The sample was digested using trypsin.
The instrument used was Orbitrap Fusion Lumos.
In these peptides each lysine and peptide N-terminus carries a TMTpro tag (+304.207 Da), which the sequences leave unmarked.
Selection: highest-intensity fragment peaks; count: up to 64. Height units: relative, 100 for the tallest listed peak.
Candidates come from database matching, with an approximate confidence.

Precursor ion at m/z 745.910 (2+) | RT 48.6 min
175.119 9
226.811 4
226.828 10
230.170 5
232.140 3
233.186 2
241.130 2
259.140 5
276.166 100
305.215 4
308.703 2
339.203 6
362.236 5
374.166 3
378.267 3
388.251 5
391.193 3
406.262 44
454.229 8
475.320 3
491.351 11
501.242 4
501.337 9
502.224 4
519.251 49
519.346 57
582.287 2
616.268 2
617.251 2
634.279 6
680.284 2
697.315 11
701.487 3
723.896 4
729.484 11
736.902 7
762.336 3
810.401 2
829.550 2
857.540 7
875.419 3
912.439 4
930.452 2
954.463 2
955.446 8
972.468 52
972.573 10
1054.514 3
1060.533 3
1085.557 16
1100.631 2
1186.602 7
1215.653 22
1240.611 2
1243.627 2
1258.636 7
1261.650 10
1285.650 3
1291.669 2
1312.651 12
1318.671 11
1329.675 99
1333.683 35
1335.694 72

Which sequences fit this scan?
TIPLQDQDTR, 99%

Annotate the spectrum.
175.119 y1; 276.166 y2; 391.193 y3; 519.251 y4; 634.279 y5; 762.336 y6; 875.419 y7; 972.468 y8; 1085.557 y9; 406.262 b1; 519.346 b2; 729.484 b4; 857.540 b5; 972.573 b6; 1100.631 b7; 1215.653 b8; 259.140 y2-NH3; 374.166 y3-NH3; 501.242 y4-H2O; 502.224 y4-NH3; 616.268 y5-H2O; 617.251 y5-NH3; 954.463 y8-H2O; 955.446 y8-NH3; 501.337 b2-H2O; 378.267 a1; 491.351 a2; 701.487 a4; 829.550 a5; 736.902 p-H2O^2; 339.203 PLQ internal; 454.229 PLQD internal; 582.287 PLQDQ internal; 697.315 PLQDQD internal; 305.215 tag ion

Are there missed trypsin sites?
The peptide contains none.

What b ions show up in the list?
b1, b2, b4, b5, b6, b7 and b8.

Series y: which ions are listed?
y1, y2, y3, y4, y5, y6, y7, y8 and y9.